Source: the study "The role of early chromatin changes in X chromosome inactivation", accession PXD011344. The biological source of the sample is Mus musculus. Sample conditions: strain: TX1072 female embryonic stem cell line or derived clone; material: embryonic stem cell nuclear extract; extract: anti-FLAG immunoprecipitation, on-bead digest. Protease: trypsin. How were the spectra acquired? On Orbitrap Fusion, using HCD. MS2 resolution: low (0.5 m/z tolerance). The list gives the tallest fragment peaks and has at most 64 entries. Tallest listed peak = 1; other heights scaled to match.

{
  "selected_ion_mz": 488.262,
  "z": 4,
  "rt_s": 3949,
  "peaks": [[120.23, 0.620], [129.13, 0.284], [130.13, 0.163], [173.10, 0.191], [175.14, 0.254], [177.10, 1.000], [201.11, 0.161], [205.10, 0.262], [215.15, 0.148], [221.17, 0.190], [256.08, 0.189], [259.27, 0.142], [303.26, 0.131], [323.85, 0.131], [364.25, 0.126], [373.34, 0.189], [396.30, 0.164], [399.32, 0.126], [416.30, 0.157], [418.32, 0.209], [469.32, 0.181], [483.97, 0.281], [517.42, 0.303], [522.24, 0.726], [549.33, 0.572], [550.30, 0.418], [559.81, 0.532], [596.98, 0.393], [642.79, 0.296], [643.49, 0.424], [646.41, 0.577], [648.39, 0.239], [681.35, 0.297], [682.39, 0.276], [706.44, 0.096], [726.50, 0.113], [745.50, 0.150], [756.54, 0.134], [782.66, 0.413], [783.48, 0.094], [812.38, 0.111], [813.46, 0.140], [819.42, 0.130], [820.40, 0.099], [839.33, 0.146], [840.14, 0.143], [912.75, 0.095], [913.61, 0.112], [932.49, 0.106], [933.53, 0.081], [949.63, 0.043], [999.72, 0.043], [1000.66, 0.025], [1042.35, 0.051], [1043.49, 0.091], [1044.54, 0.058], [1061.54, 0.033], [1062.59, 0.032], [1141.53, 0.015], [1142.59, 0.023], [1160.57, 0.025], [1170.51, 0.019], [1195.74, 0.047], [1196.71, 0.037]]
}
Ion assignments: 175.14 [y1 +R] | 303.26 [y2 +K] | 416.30 [y3 +L] | 517.42 [y4 +T] | 259.27 [y4++] | 646.41 [y5 +E] | 323.85 [y5++] | 745.50 [y6 +V] | 373.34 [y6++] | 949.63 [y8 +GF] | 782.66 [y13++] | 522.24 [y13+++] | 839.33 [y14++ +L] | 559.81 [y14+++] | 399.32 [y3-NH3] | 932.49 [y8-NH3] | 1061.54 [y9-NH3] | 256.08 [b3-H2O] | 483.97 [prec-H2O++++] | 120.23 [immonium F] | 933.53 [y8-NH3 isotope]
Match: GSELSERIEGFVETLKR
Confidence: 99%
Mods: none
Formula: C84H140N24O29
Monoisotopic mass: 1949.0218 Da
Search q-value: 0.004
Protein: Translation initiation factor eIF2B subunit beta (Eif2b2, Q99LD9)
Species: Mus musculus
Precursor neutral mass: 1949.019 Da